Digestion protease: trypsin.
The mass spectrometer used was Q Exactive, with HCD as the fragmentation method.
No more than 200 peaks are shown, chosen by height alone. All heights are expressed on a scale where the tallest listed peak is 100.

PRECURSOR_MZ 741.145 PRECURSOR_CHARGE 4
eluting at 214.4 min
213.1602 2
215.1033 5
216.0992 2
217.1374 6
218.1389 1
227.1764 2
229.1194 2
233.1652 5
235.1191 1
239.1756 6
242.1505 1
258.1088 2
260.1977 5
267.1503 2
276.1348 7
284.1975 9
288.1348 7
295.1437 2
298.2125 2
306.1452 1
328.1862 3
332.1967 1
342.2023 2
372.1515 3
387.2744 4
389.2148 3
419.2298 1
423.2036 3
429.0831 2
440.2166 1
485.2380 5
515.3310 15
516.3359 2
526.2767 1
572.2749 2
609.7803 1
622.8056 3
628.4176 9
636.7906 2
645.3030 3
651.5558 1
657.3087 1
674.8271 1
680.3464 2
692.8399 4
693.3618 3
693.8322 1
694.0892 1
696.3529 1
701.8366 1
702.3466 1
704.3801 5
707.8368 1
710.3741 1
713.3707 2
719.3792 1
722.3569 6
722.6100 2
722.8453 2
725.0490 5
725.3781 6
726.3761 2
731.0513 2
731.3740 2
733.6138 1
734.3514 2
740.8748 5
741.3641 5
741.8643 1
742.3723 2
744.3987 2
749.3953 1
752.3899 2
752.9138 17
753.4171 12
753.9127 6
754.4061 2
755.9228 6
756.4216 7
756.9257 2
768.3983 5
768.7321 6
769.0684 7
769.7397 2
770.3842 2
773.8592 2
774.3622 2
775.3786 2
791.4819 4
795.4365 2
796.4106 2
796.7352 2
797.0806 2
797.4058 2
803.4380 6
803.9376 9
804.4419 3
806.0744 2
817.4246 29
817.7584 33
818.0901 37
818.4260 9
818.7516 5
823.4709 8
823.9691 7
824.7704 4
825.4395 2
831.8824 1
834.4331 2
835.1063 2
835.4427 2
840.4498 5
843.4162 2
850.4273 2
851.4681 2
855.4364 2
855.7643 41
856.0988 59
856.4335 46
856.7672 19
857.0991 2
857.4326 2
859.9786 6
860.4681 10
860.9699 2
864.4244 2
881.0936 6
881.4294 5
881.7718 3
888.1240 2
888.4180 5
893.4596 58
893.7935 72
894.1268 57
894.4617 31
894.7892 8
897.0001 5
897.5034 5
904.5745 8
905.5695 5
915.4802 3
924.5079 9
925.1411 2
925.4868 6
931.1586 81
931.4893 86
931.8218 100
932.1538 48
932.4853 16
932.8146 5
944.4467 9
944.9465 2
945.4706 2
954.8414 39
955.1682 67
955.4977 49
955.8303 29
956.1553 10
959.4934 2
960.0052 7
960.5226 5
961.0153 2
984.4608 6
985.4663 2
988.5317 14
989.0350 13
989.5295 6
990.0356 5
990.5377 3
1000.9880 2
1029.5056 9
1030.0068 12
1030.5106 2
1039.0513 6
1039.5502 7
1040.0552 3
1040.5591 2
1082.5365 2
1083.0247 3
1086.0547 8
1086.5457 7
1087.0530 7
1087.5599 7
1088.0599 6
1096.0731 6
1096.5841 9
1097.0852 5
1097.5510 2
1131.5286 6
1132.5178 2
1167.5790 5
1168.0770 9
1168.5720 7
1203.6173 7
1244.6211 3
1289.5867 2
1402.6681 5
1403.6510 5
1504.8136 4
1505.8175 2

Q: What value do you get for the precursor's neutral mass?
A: Applying (m/z − 1.00728) × 4 yields 2960.551 Da.

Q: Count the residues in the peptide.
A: Its length is 25 residues.

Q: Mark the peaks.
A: y23^3 2nd isotope (931.82) | y23^3 isotope (931.49) | y23^3 (931.16) | y22^3 isotope (893.79) | y24^3 isotope (955.17) | y21^3 isotope (856.10) | y22^3 (893.46) | y22^3 2nd isotope (894.13) | y24^3 2nd isotope (955.50) | y23^3 3rd isotope (932.15) | y21^3 2nd isotope (856.43) | y21^3 (855.76) | y24^3 (954.84) | y20^3 2nd isotope (818.09) | y20^3 isotope (817.76) | y22^3 3rd isotope (894.46) | y20^3 (817.42) | y24^3 3rd isotope (955.83) | y21^3 3rd isotope (856.77) | y4 (515.33) | b18^2 isotope (1030.01) | b3 (284.20) | b20^2 isotope (1168.08) | b18^2 (1029.51) | y20^3 3rd isotope (818.43) | y5 (628.42) | b19^2 (1086.05) | y7 (904.57) | b20^2 2nd isotope (1168.57) | y12^2 isotope (756.42) | y19^3 2nd isotope (769.07) | int FGA (276.13) | y12^2 (755.92) | y19^3 isotope (768.73) | y19^3 (768.40) | b20^2 (1167.58) | y6 (791.48) | y3 (387.27) | y15^2 (959.49) | int LD (229.12) | y4 isotope (516.34) | int LLD (342.20) | b18^2 2nd isotope (1030.51) | y12^2 2nd isotope (756.93) | int ALL (298.21) | int VI (213.16) | int LL (227.18) | int IQ (242.15) | y18^3 (749.40)

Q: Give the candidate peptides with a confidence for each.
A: VALLDFGATREYDRSFTDLYIQVIR, probability 0.99

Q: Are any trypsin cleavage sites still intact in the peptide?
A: 2: after R10 and R14.